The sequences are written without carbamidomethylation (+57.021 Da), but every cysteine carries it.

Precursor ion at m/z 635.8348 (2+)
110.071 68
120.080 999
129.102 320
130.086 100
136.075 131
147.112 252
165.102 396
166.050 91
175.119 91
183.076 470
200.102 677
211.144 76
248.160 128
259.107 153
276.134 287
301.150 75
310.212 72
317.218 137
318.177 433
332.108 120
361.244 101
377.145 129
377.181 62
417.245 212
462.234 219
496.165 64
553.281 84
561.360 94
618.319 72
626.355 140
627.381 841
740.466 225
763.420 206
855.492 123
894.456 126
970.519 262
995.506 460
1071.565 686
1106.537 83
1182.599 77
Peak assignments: y1-H2O = 129.102; y1-NH3 = 130.086; y1 = 147.112; b2-NH3 = 183.076; b2 = 200.102; internal-LP = 211.144; b3 = 301.150; internal-PLV = 310.212; y3 = 318.177; internal-TDD = 332.108; y4 = 417.245; y6 = 627.381; y7 = 740.466; y8 = 855.492; y9 = 970.519; y10 = 1071.565; b11-H2O = 1106.537; y11-NH3 = 1182.599
Top hit: AQTDDLPLVGNK
Posterior probability: 99%
Modified residues: none
Chemical formula: C54H91N15O20
Precursor mass error: -1.1 ppm
Share of listed intensity explained: 55%
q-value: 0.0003
Measured neutral mass: 1269.655 Da
Probable co-eluting peptide: FQTMSDSIITK, charge 2, m/z 635.82; its peaks: y2 = 248.160; b2 = 276.134; y3 = 361.244; b3 = 377.181; y5 = 561.360; y7 = 763.420; y8 = 894.456; y9 = 995.506

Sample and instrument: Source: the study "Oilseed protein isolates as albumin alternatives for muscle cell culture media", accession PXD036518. The sample: organism: Brassica napus; material: rapeseed protein isolate; extract: alkaline extraction, acid precipitation, soluble at pH 7.2, ultrafiltration 3 kDa. Digestion was done with trypsin. The fragmentation method was HCD, and the measurements were made on Orbitrap Exploris 480.